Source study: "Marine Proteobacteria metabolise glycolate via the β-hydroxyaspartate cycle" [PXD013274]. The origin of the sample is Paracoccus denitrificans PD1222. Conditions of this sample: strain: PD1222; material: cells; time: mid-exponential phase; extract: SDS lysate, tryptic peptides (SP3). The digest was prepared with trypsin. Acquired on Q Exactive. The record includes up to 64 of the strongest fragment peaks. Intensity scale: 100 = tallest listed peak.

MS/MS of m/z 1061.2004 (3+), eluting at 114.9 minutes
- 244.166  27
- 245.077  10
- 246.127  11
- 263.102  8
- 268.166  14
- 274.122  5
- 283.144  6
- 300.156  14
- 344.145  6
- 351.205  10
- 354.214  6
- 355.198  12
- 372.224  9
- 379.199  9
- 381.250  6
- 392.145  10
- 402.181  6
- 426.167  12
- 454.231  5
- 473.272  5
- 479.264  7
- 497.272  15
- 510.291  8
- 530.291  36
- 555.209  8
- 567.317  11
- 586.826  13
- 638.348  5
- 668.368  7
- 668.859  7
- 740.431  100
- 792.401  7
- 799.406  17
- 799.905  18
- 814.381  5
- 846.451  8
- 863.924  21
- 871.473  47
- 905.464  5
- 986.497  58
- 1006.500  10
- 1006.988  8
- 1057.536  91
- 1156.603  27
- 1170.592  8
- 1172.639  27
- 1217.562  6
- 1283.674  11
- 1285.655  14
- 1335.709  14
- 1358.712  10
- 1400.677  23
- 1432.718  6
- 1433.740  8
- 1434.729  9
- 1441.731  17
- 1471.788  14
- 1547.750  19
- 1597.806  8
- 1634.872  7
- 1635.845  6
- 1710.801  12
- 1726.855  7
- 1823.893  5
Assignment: GIEPGLLEQAHGGVIYFDEVADMPLGTQPK 0.99
Formula: C143H221N35O45S; Theoretical neutral mass: 3180.5802 Da; Error: -0.2 ppm; Bond coverage: 17 of 29; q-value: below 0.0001; Protein: Nif-specific regulatory protein (Pden_4127, A1B9J7); Residues: 219-248; Species: Paracoccus denitrificans; Measured neutral mass: 3180.579 Da
Fragment matches:
- 244.166  27 y2
- 245.077  10 internal-DE
- 246.127  11 unassigned
- 263.102  8 internal-FD
- 268.166  14 internal-PGL
- 274.122  5 unassigned
- 283.144  6 unassigned
- 300.156  14 b3
- 344.145  6 internal-DEV
- 351.205  10 unassigned
- 354.214  6 y3-H2O
- 355.198  12 y3-NH3
- 372.224  9 y3
- 379.199  9 b4-H2O
- 381.250  6 internal-PGLL
- 392.145  10 internal-FDE
- 402.181  6 unassigned
- 426.167  12 internal-YFD
- 454.231  5 b5
- 473.272  5 y4
- 479.264  7 unassigned
- 497.272  15 internal-PLGTQ
- 510.291  8 internal-PGLLE
- 530.291  36 y5
- 555.209  8 internal-YFDE
- 567.317  11 b6
- 586.826  13 unassigned
- 638.348  5 internal-PGLLEQ
- 668.368  7 unassigned
- 668.859  7 unassigned
- 740.431  100 y7
- 792.401  7 unassigned
- 799.406  17 unassigned
- 799.905  18 unassigned
- 814.381  5 unassigned
- 846.451  8 unassigned
- 863.924  21 unassigned
- 871.473  47 y8
- 905.464  5 unassigned
- 986.497  58 y9
- 1006.500  10 unassigned
- 1006.988  8 unassigned
- 1057.536  91 y10
- 1156.603  27 y11
- 1170.592  8 unassigned
- 1172.639  27 unassigned
- 1217.562  6 unassigned
- 1283.674  11 unassigned
- 1285.655  14 y12
- 1335.709  14 unassigned
- 1358.712  10 b14
- 1400.677  23 y13
- 1432.718  6 y27-H2O^2
- 1433.740  8 unassigned
- 1434.729  9 unassigned
- 1441.731  17 y27^2
- 1471.788  14 b15
- 1547.750  19 y14
- 1597.806  8 unassigned
- 1634.872  7 b16
- 1635.845  6 unassigned
- 1710.801  12 y15
- 1726.855  7 unassigned
- 1823.893  5 y16